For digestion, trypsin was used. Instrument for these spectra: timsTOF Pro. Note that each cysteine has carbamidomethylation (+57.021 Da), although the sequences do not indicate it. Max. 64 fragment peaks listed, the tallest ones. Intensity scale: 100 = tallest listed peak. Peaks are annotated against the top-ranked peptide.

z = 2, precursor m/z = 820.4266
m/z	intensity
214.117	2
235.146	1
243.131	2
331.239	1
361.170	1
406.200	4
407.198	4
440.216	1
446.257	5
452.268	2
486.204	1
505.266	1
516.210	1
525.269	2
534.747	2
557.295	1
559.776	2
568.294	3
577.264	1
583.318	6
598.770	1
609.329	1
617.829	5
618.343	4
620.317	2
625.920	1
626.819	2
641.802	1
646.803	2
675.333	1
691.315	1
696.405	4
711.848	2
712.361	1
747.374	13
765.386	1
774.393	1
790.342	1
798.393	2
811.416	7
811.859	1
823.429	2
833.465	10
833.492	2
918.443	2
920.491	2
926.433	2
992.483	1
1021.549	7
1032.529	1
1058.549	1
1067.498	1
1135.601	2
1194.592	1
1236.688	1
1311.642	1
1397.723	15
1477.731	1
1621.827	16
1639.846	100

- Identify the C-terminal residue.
  Lysine, i.e. K.

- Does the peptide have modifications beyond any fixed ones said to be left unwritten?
  None to report.

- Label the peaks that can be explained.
  331.239 y3 +LAK, 446.257 y4 +D, 583.318 y5 +H, 696.405 y6 +I, 833.465 y7 +H, 920.491 y8 +S, 1021.549 y9 +T, 1135.601 y10 +N, 568.294 y10^2, 617.829 y11^2 +V, 1397.723 y12 +Y, 243.131 b2 +LE, 406.200 b3 +Y, 505.266 b4 +V, 1194.592 b10, 711.848 b12^2 +DL, 747.374 b13^2 +A, 559.776 y10-NH3^2, 609.329 y11-NH3^2, 926.433 b8-H2O, 646.803 b11-NH3^2, 811.416 prec-H2O^2, 1639.846 prec

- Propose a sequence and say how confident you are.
  LEYVNTSHIHDLAK (prob. 0.99)

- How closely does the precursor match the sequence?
  The calculated m/z equals 820.4256; accordingly, the error equals +1.3 ppm.

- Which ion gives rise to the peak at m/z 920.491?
  m/z 920.491 corresponds to y8, i.e. the last 8 residues (SHIHDLAK), charge 1+.